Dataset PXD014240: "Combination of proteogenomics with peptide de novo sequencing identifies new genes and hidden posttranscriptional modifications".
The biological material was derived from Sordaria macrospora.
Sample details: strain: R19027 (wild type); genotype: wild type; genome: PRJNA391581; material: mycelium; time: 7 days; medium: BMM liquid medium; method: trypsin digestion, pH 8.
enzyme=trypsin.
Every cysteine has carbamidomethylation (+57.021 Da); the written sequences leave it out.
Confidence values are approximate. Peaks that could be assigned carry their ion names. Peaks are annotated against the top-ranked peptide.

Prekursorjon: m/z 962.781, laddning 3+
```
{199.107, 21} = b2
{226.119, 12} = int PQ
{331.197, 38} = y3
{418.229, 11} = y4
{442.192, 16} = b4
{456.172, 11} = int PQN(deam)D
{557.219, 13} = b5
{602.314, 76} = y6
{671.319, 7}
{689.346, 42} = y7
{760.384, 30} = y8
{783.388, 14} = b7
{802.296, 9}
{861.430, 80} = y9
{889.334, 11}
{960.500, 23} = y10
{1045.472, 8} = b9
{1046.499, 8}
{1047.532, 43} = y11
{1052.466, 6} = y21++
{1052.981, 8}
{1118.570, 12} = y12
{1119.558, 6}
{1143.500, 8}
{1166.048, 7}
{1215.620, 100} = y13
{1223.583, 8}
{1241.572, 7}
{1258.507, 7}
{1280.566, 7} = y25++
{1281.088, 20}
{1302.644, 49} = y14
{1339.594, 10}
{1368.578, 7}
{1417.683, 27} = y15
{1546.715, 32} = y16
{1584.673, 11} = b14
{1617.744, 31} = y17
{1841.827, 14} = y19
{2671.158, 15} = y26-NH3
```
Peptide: TPQN(deam)DLIFDSHAEDSPASVTASPSSPSK [fairly confident]; or TPQ(deam)NDLIFDSHAEDSPASVTASPSSPSK [doubtful]
The peaks do not settle the modification site.
Modified residues: deamidation on N4 | Theoretical neutral mass: 2885.3203 Da | Explained intensity: 86% | Backbone bonds with an ion: 20 of 27 | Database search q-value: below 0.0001 | Taxon: Sordaria macrospora | Order taken from the database: T1-P2, F8-D9, S10-H11, P23-S24, P26-K28